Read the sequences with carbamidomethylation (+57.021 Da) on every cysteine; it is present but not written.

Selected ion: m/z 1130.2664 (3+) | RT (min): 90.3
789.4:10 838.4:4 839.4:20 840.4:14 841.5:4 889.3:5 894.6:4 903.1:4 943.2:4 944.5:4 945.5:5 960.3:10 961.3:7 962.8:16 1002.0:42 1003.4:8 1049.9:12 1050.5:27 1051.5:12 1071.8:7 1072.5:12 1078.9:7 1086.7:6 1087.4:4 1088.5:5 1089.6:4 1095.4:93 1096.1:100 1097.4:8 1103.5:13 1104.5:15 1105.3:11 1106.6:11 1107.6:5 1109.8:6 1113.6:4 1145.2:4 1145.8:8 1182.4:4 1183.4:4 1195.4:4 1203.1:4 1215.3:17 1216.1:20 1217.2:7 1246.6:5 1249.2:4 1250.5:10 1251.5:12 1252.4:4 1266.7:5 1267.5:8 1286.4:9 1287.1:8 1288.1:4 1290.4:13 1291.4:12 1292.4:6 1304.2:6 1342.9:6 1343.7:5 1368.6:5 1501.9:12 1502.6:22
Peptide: EAYQNVLAAGCIPLTLGGDQTITYPILQAVAK, fairly high, 90%
Modifications: only the fixed ones; Formula: C152H246N38O47S; Calculated monoisotopic mass: 3387.7748 Da; Error: +0.7 ppm; Backbone bonds with an ion: 8 of 31; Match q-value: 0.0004; Residues whose order the peaks leave open: E1-L7, G10-I12, L14-T15, L16-I22, T23-Y24, P25-K32
Peak labels: 839.4 is y_8 | 1103.5 is y_10 | 894.6 is y_17^2+ | 1002.0 is y_19^2+ | 1050.5 is y_20^2+ | 1215.3 is y_23^2+ | 1250.5 is y_24^2+ | 1286.4 is y_25^2+ | 889.3 is b_8 | 960.3 is b_9 | 1290.4 is b_12 | 840.4 is y_8 isotope | 961.3 is b_9 isotope | 1291.4 is b_12 isotope

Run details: The sample: material: liver. The protein sample was treated with trypsin for digestion. The experiment used CID for fragmentation. Fragment m/z values are accurate only to about 0.5.